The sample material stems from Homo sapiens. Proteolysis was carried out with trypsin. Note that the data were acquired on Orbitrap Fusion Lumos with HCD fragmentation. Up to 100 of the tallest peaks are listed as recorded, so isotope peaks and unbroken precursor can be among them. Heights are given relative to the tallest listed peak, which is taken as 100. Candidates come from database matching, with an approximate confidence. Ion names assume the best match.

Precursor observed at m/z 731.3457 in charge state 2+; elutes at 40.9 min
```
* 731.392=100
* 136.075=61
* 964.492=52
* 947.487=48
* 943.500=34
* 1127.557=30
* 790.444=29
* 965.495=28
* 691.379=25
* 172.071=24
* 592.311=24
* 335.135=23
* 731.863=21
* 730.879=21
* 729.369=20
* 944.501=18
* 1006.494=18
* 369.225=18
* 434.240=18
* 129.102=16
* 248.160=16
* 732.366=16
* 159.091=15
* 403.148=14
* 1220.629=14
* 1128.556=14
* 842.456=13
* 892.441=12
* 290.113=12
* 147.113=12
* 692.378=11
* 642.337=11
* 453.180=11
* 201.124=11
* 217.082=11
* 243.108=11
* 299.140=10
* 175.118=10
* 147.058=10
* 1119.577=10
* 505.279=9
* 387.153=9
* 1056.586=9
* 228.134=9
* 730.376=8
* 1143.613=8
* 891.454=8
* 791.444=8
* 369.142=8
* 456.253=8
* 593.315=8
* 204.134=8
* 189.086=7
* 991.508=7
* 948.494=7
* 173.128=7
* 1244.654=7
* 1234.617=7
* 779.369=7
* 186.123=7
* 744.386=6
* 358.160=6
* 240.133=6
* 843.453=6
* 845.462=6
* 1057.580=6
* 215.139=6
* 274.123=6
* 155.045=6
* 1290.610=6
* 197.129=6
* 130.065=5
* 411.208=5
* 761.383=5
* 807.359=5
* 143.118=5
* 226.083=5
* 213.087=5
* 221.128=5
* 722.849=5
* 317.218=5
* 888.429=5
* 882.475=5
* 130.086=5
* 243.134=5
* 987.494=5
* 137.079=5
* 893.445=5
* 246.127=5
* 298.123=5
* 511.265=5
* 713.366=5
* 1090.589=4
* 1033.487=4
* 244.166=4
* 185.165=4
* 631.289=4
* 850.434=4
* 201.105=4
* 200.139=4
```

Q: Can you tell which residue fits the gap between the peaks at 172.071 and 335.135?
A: The gap is 163.064, which matches tyrosine (Y), residue mass 163.063.

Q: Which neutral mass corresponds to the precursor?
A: The expression (m/z − 1.00728) × 2 evaluates to 1460.677 Da.

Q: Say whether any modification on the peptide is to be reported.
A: Yes. To be listed: propionamide on C5.

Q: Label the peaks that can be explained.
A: 147.11 is y(1) | 248.16 is y(2) | 434.24 is y(3) | 505.28 is y(4) | 592.31 is y(5) | 691.38 is y(6) | 790.44 is y(7) | 964.49 is y(8) | 1127.56 is y(9) | 1290.61 is y(10) | 172.07 is b(2) | 335.14 is b(3) | 129.10 is y(1)-18 | 130.09 is y(1)-17 | 155.05 is b(2)-17 | 136.08 is imm(Y) | 159.09 is imm(W) | 137.08 is imm(Y)+i | 593.32 is y(5)+i | 692.38 is y(6)+i | 791.44 is y(7)+i | 965.50 is y(8)+i | 1128.56 is y(9)+i

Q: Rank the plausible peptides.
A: {"GNYYC(+71.04)VVSAWTK": "probable"}

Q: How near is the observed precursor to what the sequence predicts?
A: Calculation gives m/z 731.3452, hence an error of +0.7 ppm.

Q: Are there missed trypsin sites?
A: Missed cleavages: none.

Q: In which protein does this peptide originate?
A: Prostaglandin F2 receptor negative regulator (PTGFRN, Q9P2B2), residues 511 to 522.

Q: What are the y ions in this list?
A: y1, y2, y3, y4, y5, y6, y7, y8, y9 and y10.